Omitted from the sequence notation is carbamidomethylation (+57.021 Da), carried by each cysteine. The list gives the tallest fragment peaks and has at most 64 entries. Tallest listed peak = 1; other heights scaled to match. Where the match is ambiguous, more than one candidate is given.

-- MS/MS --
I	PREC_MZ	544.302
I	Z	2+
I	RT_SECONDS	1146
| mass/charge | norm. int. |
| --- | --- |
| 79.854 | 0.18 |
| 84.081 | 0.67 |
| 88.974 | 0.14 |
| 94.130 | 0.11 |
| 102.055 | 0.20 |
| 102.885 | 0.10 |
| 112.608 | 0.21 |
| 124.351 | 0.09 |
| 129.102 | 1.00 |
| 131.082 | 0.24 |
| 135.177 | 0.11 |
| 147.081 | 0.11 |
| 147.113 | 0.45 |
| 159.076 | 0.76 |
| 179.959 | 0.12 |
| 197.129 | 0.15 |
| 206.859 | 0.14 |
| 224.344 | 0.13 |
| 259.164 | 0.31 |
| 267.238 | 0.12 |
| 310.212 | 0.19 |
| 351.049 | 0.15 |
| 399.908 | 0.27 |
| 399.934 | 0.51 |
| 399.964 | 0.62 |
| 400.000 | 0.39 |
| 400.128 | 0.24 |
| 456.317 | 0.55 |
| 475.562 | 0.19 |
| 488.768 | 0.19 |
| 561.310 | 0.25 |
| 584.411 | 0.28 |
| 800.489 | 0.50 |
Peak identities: 129.102 y1-H2O, 159.076 b2, 84.081 imm K-NH3, 456.317 y4, 800.489 y7, 147.113 y1, 584.411 y5, 131.082 a2, 102.055 imm E, 310.212 internal-PVL
Match: TGEESKPVLK (firm, 99%)
Modifications: none
Share of listed intensity explained: 50%
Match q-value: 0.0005
From protein: Sodium/potassium-transporting ATPase subunit alpha (G4VGA5)
Position in protein: 429-438
Observed mass: 1086.589 Da
Order not fixed by the main ion series: T1-G2, E4-S5, P7-L9

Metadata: Sample origin: Schistosoma mansoni. Sample details: material: esophageal fragment of adult worm; time: adult, 45 days after mouse infection. Cleavage enzyme: trypsin. Tandem mass spectra were obtained on Q Exactive HF.